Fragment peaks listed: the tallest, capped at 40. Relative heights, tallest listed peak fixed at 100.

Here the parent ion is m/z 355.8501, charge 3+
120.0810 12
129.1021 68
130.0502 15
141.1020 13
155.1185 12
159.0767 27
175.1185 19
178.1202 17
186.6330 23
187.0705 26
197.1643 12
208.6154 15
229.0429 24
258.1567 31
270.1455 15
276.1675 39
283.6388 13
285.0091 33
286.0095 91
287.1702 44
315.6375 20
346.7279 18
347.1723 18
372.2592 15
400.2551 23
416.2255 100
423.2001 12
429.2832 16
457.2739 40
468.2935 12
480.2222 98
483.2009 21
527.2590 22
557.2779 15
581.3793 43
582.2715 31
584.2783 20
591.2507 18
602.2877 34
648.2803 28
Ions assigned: 175.1185 (y1+); 258.1567 (y2-H2O+); 270.1455 (b3-NH3+); 276.1675 (y2+); 287.1702 (b3+); 372.2592 (a4+); 400.2551 (b4+); 416.2255 (y4-CH4SO+); 423.2001 (y3+); 429.2832 (a5+); 457.2739 (b5+); 480.2222 (y4+); 591.2507 (y5-H2O+); 602.2877 (y6-CH4SO+); 648.2803 (y6-H2O+)
Interpretation: KSAIGEGM(ox)TR [0.99]
Modifications: oxidation on M8; Backbone bonds with an ion: 7 of 9; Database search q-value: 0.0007

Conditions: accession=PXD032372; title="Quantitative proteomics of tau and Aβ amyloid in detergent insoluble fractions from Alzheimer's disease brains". The biological material was derived from Homo sapiens. Sample conditions: material: frontal cortex; clinical group: Alzheimer's disease. Cleavage enzyme: Lys-N. Precursors were fragmented using HCD; instrument: Orbitrap Eclipse.